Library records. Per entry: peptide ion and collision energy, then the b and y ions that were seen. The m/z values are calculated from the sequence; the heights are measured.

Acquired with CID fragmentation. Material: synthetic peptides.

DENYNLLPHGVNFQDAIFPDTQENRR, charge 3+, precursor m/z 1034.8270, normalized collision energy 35
402.210: 3 (y6++) / 508.249: 3 (y8++) / 581.784: 4 (y9++) / 673.844: 10 (y11++) / 731.358: 2 (y12++)
749.310: 5 (b6+) / 803.412: 3 (y6+) / 862.394: 4 (b7+) / 868.921: 1 (y14++) / 925.943: 5 (y15++)
975.477: 2 (y16++) / 1003.988: 11 (y17++) / 1072.517: 3 (y18++) / 1096.506: 1 (b9+) / 1121.043: 100 (y19++)
1177.585: 16 (y20++) / 1234.127: 5 (y21++) / 1291.149: 6 (y22++) / 1346.681: 3 (y11+) / 1372.681: 1 (y23++)

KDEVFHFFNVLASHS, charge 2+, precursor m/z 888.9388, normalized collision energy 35
330.141: 11 (y3+) / 373.172: 4 (b3+) / 401.178: 11 (y4+) / 437.725: 3 (y8++) / 452.222: 1 (b7++)
472.240: 9 (b4+) / 514.262: 15 (y5+) / 579.788: 5 (y10++) / 582.777: 6 (b9++) / 613.330: 16 (y6+)
619.309: 19 (b5+) / 632.311: 4 (b10++) / 653.322: 14 (y11++) / 688.854: 14 (b11++) / 702.857: 6 (y12++)
724.372: 9 (b12++) / 727.373: 27 (y7+) / 756.367: 57 (b6+) / 767.888: 41 (b13++) / 824.891: 37 (y14++)
836.418: 100 (b14++) / 874.442: 34 (y8+) / 903.436: 23 (b7+) / 1021.510: 43 (y9+) / 1050.504: 17 (b8+)
1158.569: 41 (y10+) / 1164.547: 11 (b9+) / 1263.616: 25 (b10+) / 1305.637: 33 (y11+) / 1376.700: 30 (b11+)
1404.706: 9 (y12+) / 1447.737: 44 (b12+) / 1533.749: 4 (y13+) / 1534.769: 28 (b13+) / 1648.775: 2 (y14+)

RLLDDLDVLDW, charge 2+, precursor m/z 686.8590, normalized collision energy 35
205.097: 10 (y1+) / 320.124: 41 (y2+) / 383.277: 3 (b3+) / 433.208: 17 (y3+) / 470.759: 8 (b8++)
498.303: 5 (b4+) / 527.301: 15 (b9++) / 532.277: 9 (y4+) / 584.814: 30 (b10++) / 613.330: 5 (b5+)
647.304: 10 (y5+) / 726.414: 14 (b6+) / 760.388: 2 (y6+) / 841.441: 18 (b7+) / 875.415: 2 (y7+)
940.510: 65 (b8+) / 990.441: 2 (y8+) / 1053.594: 100 (b9+) / 1168.621: 74 (b10+)

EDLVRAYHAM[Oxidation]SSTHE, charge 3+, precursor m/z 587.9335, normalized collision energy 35
245.077: 4 (b2+) / 285.119: 11 (y2+) / 342.687: 1 (b6++) / 354.137: 1 (y6++) / 358.161: 4 (b3+)
386.167: 3 (y3+) / 389.655: 6 (y7++) / 424.219: 3 (b7++) / 457.229: 4 (b4+) / 458.185: 17 (y8++)
473.199: 6 (y4+) / 492.749: 60 (b8++) / 528.267: 38 (b9++) / 539.717: 100 (y9++) / 575.235: 3 (y10++)
601.785: 10 (b10++) / 613.330: 7 (b5+) / 645.301: 14 (b11++) / 653.286: 8 (y11++) / 684.367: 6 (b6+)
688.817: 15 (b12++) / 702.820: 8 (y12++) / 707.266: 25 (y6+) / 739.341: 31 (b13++) / 759.362: 18 (y13++)
778.304: 29 (y7+) / 807.870: 44 (b14++) / 816.875: 6 (y14++) / 847.431: 26 (b7+) / 915.362: 3 (y8+)
984.490: 15 (b8+) / 1055.527: 1 (b9+)

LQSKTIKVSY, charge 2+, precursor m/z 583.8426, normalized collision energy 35
182.081: 13 (y1+) / 242.150: 29 (b2+) / 269.113: 32 (y2+) / 329.182: 9 (b3+) / 368.182: 7 (y3+)
400.255: 3 (b7++) / 419.755: 4 (y7++) / 449.790: 26 (b8++) / 457.277: 7 (b4+) / 463.271: 19 (y8++)
493.306: 100 (b9++) / 496.277: 19 (y4+) / 527.301: 16 (y9++) / 558.325: 11 (b5+) / 609.361: 8 (y5+)
671.409: 20 (b6+) / 710.408: 27 (y6+) / 799.504: 15 (b7+) / 838.503: 13 (y7+) / 898.572: 46 (b8+)
925.535: 75 (y8+) / 985.604: 15 (b9+)